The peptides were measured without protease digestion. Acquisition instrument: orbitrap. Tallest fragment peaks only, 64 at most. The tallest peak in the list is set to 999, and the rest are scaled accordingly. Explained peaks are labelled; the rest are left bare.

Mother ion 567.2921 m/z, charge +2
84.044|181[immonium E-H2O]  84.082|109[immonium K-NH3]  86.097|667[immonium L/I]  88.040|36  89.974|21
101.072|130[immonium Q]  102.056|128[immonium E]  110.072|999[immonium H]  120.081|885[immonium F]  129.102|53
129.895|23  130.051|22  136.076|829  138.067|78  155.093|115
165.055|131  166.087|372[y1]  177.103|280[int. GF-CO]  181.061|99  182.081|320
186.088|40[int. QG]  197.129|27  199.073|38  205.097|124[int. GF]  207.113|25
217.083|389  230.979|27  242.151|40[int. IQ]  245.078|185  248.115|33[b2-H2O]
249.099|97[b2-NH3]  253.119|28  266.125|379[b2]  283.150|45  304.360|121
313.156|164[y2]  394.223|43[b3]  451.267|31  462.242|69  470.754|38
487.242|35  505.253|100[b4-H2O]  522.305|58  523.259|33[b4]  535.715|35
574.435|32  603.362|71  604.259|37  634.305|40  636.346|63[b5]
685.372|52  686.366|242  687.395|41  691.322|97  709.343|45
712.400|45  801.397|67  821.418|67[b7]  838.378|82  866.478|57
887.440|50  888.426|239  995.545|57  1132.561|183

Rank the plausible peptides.
  HQKEIQGFF [0.99]